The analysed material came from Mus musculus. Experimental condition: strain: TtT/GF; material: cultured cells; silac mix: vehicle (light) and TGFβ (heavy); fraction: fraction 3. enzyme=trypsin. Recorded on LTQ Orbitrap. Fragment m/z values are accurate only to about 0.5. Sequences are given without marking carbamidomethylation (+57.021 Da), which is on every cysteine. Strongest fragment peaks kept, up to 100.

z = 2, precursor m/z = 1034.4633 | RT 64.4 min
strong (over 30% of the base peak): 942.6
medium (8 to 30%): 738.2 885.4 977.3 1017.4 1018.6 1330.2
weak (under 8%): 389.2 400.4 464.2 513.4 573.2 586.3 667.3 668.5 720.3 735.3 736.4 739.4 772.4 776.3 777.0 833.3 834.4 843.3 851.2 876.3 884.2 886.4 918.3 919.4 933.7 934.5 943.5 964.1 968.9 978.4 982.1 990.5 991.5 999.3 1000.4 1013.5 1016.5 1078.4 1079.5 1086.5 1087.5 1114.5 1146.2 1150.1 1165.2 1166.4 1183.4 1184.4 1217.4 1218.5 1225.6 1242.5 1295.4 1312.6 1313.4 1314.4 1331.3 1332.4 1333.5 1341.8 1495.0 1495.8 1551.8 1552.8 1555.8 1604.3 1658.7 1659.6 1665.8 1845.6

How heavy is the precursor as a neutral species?
It comes to 2066.912 Da, via (m/z − 1.00728) × 2.

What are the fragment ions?
738.2 = y6+; 739.4 = y6+ isotope; 885.4 = y7+; 886.4 = y7+ isotope; 942.6 = y15++; 999.3 = y8+; 1000.4 = y8+ isotope; 1086.5 = y9+; 1087.5 = y9+ isotope; 1183.4 = b10+; 1184.4 = b10+ isotope; 1217.4 = y10+; 1218.5 = y10+ isotope; 1313.4 = b11-NH3+; 1330.2 = b11+; 1331.3 = b11+ isotope

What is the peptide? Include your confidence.
IAPQYYDMSNFPQCEAK[+6.0201] - very strong